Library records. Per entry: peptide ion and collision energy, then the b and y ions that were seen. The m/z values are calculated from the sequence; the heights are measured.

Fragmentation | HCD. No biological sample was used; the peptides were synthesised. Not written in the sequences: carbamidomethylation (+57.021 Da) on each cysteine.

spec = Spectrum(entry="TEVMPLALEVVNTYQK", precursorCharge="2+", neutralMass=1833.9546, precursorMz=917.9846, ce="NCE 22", MZ=[147.113, 231.098, 275.171, 330.166, 438.235, 461.206, 539.282, 558.259, 653.325, 671.343, 687.885, 742.380, 752.394, 753.405, 802.939, 851.462, 855.464, 980.505, 984.507, 1083.575, 1093.589, 1164.626, 1182.644, 1277.710, 1296.687, 1374.763, 1397.734, 1505.803, 1604.872], relInt=[5, 26, 5, 100, 7, 44, 6, 4, 22, 8, 56, 19, 18, 31, 5, 14, 14, 28, 8, 7, 27, 17, 6, 3, 1, 83, 1, 6, 1], assignment=["y1", "b2", "y2", "b3", "y3", "b4", "y4", "b5", "y5", "b6", "y12(2+)", "b7", "y6", "y13(2+)", "y14(2+)", "y7", "b8", "y8", "b9", "b10", "y9", "y10", "b11", "y11", "b12", "y12", "b13", "y13", "y14"])

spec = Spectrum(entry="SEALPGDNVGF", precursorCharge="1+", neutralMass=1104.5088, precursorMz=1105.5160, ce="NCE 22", MZ=[217.082, 288.119, 401.203, 436.219, 498.256, 551.246, 555.277, 608.267, 670.304, 705.320, 784.347, 818.404, 883.416, 889.441, 940.437], relInt=[1, 2, 2, 1, 1, 1, 1, 1, 3, 100, 5, 9, 25, 3, 4], assignment=["b2", "b3", "b4", "y4", "b5", "y5", "b6", "y6", "b7", "y7", "b8", "y8", "b9", "y9", "b10"])

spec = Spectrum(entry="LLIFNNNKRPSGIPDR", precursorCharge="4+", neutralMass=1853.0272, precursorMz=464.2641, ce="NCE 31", MZ=[175.119, 194.103, 227.175, 290.146, 340.259, 371.198, 387.199, 418.562, 449.249, 456.576, 505.599, 513.296, 543.294, 557.304, 570.318, 580.988, 627.339, 644.336, 677.883, 684.361, 741.389, 757.895, 814.437], relInt=[27, 3, 28, 1, 1, 2, 12, 3, 8, 13, 72, 9, 75, 2, 10, 20, 26, 1, 1, 92, 13, 100, 5], assignment=["y1", "y3(2+)", "b2", "y2", "b3", "y7(2+)", "y3", "y11(3+)", "y8(2+)", "y12(3+)", "y13(3+)", "y9(2+)", "y14(3+)", "y5", "y10(2+)", "y15(3+)", "y11(2+)", "y6", "b12(2+)", "y12(2+)", "y7", "y13(2+)", "y14(2+)"])

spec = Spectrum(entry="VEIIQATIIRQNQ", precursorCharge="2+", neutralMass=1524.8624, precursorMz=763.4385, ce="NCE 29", MZ=[147.076, 229.118, 261.119, 342.202, 386.227, 389.178, 455.286, 536.299, 545.279, 583.345, 592.841, 654.382, 658.363, 755.430, 771.447, 868.514, 872.495, 943.532, 981.598, 1071.591, 1137.699, 1184.675, 1265.758, 1297.759, 1379.801], relInt=[8, 100, 6, 91, 1, 3, 17, 3, 45, 7, 3, 9, 48, 5, 28, 2, 65, 85, 1, 93, 9, 34, 5, 11, 4], assignment=["y1", "b2", "y2", "b3", "y6(2+)", "y3", "b4", "y9(2+)", "y4", "b5", "y10(2+)", "b6", "y5", "b7", "y6", "b8", "y7", "y8", "b9", "y9", "b10", "y10", "b11", "y11", "b12"])

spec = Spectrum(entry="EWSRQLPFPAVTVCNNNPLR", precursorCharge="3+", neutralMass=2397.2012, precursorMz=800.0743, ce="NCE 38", MZ=[175.119, 288.203, 385.256, 449.233, 499.299, 559.262, 571.293, 613.342, 687.321, 727.385, 800.405, 887.415, 986.484, 998.531, 1044.526, 1087.531, 1186.600, 1212.616, 1257.637, 1354.690], relInt=[56, 5, 42, 6, 19, 20, 6, 9, 22, 28, 93, 100, 47, 21, 84, 85, 28, 18, 17, 18], assignment=["y1", "y2", "y3", "b7(2+)", "y4", "b4", "b9(2+)", "y5", "b5", "y6", "b6", "y7", "y8", "y17(2+)", "b8", "y9", "y10", "b10", "y11", "y12"])

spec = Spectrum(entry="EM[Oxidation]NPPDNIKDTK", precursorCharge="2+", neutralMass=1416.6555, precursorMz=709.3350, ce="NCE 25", MZ=[147.113, 248.160, 277.085, 363.187, 391.128, 465.748, 488.181, 491.282, 514.275, 571.296, 604.366, 636.282, 644.814, 718.409, 833.436, 927.388, 930.489, 1027.542, 1055.483, 1141.585, 1170.510, 1271.557], relInt=[8, 72, 42, 16, 36, 1, 3, 12, 42, 33, 4, 3, 15, 19, 3, 6, 32, 100, 2, 42, 38, 6], assignment=["y1", "y2", "b2", "y3", "b3", "y8(2+)", "b4", "y4", "y9(2+)", "y10(2+)", "y5", "b11(2+)", "y11(2+)", "y6", "y7", "b8", "y8", "y9", "b9", "y10", "b10", "b11"])

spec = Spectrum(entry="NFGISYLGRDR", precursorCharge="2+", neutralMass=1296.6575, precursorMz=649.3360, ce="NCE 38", MZ=[175.119, 262.119, 290.146, 308.680, 319.140, 390.212, 432.224, 433.728, 490.270, 503.268, 518.780, 592.315, 616.353, 779.416, 866.448, 979.532, 1008.526, 1036.553, 1123.553], relInt=[75, 100, 9, 1, 71, 7, 5, 11, 6, 5, 19, 25, 6, 6, 21, 2, 3, 10, 22], assignment=["y1", "b2", "y2", "y5(2+)", "b3", "y6(2+)", "b4", "y7(2+)", "y8(2+)", "y4", "y9(2+)", "y10(2+)", "y5", "y6", "y7", "y8", "b9", "y9", "b10"])

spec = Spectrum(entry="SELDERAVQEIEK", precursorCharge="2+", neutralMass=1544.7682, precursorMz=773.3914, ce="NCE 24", MZ=[147.113, 276.155, 389.239, 518.282, 551.299, 579.275, 635.817, 665.354, 700.339, 1157.543, 1270.627, 1399.670], relInt=[32, 30, 29, 22, 100, 44, 17, 64, 23, 43, 86, 53], assignment=["y1", "y2", "y3", "y4", "y9(2+)", "b10(2+)", "b11(2+)", "y11(2+)", "b12(2+)", "b10", "b11", "b12"])

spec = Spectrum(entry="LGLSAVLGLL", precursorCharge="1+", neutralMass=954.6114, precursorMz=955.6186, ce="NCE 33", MZ=[171.113, 284.197, 371.229, 442.266, 541.334, 711.440], relInt=[39, 71, 69, 100, 91, 36], assignment=["b2", "b3", "b4", "b5", "b6", "b8"])

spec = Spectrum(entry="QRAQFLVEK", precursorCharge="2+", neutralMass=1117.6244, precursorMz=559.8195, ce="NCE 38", MZ=[147.113, 242.635, 276.155, 285.167, 316.169, 356.204, 372.711, 375.224, 484.263, 631.331, 744.415, 843.484, 972.526], relInt=[93, 13, 27, 5, 12, 6, 5, 12, 41, 100, 91, 37, 20], assignment=["y1", "b4(2+)", "y2", "b2", "b5(2+)", "b3", "b6(2+)", "y3", "b4", "b5", "b6", "b7", "b8"])

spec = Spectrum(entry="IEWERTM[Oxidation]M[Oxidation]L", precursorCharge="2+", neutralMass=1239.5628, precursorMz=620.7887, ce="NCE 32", MZ=[132.102, 243.134, 279.137, 426.173, 429.213, 481.724, 499.725, 527.220, 555.241, 683.321, 714.357, 812.364, 815.405, 962.440, 998.443, 1109.475, 1127.486], relInt=[4, 80, 21, 6, 4, 4, 5, 3, 2, 21, 12, 36, 8, 16, 100, 9, 32], assignment=["y1", "b2", "y2", "y3", "b3", "b7(2+)", "y7(2+)", "y4", "b8(2+)", "y5", "b5", "y6", "b6", "b7", "y7", "b8", "y8"])

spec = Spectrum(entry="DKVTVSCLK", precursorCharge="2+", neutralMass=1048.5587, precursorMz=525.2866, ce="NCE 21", MZ=[147.113, 244.129, 343.198, 444.245, 467.773, 507.260, 543.314, 606.328, 707.376, 806.444, 903.460], relInt=[16, 52, 46, 9, 36, 28, 12, 16, 94, 100, 10], assignment=["y1", "b2", "b3", "b4", "y8(2+)", "y4", "b5", "y5", "y6", "y7", "b8"])